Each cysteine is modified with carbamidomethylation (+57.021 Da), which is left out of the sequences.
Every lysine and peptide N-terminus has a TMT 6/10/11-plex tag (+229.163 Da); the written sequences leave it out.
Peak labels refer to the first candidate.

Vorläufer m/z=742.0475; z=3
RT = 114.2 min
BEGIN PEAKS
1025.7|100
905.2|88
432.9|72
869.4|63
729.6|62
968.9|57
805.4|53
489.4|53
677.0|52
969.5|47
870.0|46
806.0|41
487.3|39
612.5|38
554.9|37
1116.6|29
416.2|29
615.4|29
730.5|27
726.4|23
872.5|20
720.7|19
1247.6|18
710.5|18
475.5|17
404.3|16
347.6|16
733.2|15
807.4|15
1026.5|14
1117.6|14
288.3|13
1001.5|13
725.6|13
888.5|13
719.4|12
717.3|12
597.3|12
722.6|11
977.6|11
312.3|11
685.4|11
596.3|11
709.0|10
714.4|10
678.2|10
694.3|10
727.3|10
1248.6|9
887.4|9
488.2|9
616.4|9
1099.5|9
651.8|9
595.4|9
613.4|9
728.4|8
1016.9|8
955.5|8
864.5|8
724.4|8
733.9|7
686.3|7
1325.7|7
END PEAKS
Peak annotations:
288.3  y2 +LR
416.2  y3 +Q
487.3  y4 +A
615.4  y5 +Q
872.5  y7 +QE
1001.5  y8 +E
1116.6  y9 +D
1247.6  y10 +M
312.3  b4²⁺
347.6  b5²⁺ +A
807.4  b6 +L
404.3  b6²⁺
864.5  b7 +G
432.9  b7²⁺
977.6  b8 +L
489.4  b8²⁺
554.9  b9²⁺ +M
612.5  b10²⁺ +D
677.0  b11²⁺ +E
805.4  b13²⁺ +QE
869.4  b14²⁺ +Q
905.2  b15²⁺ +A
968.9  b16²⁺ +Q
1025.7  b17²⁺ +L
597.3  y5-H2O
1099.5  y9-NH3
595.4  a4
488.2  y4 iso1
616.4  y5 iso1
1117.6  y9 iso1
1248.6  y10 iso1
Top candidate: GHQAALGLMDEQEQAQLR
Est. probability: 99%
Modified residues: only the fixed ones; Elemental formula: C90[13C]4H155N28[15N]O31S; Mass error: -2.8 ppm; Matched intensity: 64%; Bonds covered: 13 of 17; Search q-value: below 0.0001; Protein match: Secernin-2 (Scrn2, Q6AYR8); Location: 361-378; Protein's organism: Rattus norvegicus; Order taken from the database: G1-A4, Q12-E13

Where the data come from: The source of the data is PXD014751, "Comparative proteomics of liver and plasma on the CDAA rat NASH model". Derived from Rattus norvegicus. Experimental condition: strain: Han Wistar (RjHan:WI); time: 12 weeks on diet; diet: CDAA and CSAA animals mixed in one TMT plex. The protease here was trypsin. Spectra from Orbitrap Fusion Lumos, fragmentation method CID. Fragment m/z values are accurate only to about 0.5.